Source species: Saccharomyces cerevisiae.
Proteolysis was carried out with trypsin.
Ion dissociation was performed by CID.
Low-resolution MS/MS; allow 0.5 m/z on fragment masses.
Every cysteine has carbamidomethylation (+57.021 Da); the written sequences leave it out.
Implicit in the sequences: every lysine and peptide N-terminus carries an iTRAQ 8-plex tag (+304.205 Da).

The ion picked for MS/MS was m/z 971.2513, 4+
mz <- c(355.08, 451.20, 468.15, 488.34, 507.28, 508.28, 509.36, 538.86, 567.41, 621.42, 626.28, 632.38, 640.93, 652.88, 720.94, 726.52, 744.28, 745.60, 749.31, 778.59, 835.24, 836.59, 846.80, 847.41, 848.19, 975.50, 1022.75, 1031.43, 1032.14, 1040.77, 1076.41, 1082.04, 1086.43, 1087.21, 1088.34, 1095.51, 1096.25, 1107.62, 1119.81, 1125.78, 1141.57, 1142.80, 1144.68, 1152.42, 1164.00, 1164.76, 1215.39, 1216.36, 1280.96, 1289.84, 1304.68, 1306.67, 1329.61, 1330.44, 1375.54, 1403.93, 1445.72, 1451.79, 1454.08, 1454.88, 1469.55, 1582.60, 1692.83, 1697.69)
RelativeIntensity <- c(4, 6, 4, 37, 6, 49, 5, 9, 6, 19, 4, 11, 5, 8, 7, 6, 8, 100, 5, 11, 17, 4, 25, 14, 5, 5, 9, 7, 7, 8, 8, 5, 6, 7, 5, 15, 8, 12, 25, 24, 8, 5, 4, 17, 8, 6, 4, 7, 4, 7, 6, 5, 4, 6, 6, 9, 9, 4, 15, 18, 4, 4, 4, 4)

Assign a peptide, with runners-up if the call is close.
1. DVLIPLGEYFQIQDDYLDCFGTPEQIGK | 0.99

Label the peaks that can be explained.
451.20 [y1] | 488.34 [y6^2] | 508.28 [y2] | 509.36 [y2 13C] | 538.86 [y7^2] | 567.41 [y8^2] | 621.42 [y3] | 632.38 [b3] | 640.93 [y9^2] | 652.88 [b9^2] | 720.94 [y10^2] | 745.60 [b4] | 749.31 [y4] | 778.59 [y11^2] | 835.24 [y12^2] | 975.50 [y6] | 1022.75 [y15-H2O^2] | 1031.43 [y15^2] | 1076.41 [y7] | 1095.51 [y16^2] | 1107.62 [b16^2] | 1141.57 [b8] | 1152.42 [y17^2] | 1164.00 [b17^2] | 1216.36 [y18^2] | 1289.84 [y19^2] | 1304.68 [b9] | 1403.93 [b21^2] | 1451.79 [b10] | 1454.08 [b22^2] | 1692.83 [b12]